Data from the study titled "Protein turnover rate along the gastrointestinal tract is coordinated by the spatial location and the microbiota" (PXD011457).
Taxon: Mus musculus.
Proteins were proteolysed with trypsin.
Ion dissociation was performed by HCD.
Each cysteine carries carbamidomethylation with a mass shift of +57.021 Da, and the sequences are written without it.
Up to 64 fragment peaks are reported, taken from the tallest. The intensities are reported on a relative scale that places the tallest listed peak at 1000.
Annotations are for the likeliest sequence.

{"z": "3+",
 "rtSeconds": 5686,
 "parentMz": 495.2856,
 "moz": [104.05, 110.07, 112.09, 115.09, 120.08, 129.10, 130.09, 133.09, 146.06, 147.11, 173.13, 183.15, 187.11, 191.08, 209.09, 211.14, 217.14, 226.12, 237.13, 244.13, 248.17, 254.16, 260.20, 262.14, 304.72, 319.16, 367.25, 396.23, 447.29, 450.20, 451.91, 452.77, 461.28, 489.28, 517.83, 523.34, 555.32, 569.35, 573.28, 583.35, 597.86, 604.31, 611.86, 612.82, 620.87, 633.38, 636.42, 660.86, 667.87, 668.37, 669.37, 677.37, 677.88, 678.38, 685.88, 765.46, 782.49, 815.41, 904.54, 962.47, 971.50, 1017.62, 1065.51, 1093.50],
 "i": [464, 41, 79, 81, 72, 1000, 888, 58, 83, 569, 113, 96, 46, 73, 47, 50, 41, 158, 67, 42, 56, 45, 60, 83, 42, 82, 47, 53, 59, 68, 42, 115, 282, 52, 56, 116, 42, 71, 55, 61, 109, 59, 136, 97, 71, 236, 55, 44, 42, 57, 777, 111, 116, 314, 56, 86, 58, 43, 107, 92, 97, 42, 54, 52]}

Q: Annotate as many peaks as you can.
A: 104.05: imm. M, 112.09: imm. R-NH3, 129.10: y1-H2O, 130.09: y1-NH3, 147.11: y1, 183.15: a2, 211.14: b2, 244.13: y2-H2O, 254.16: internal PR, 262.14: y2, 319.16: y3, 367.25: b3, 450.20: y4, 452.77: b8-NH3²⁺, 461.28: b8²⁺, 489.28: precursor-H2O³⁺, 517.83: b9²⁺, 523.34: b5, 583.35: b10²⁺, 611.86: b11²⁺, 636.42: b6, 660.86: b12-NH3²⁺, 669.37: b12²⁺, 677.37: y12-NH3²⁺, 685.88: y12²⁺, 765.46: b7, 904.54: b8-NH3, 1017.62: b9-NH3

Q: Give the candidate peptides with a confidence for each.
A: {"LPRGVLERIMGDK": "near certain"}

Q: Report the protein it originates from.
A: Periostin (Postn, Q62009), residues 284 to 296.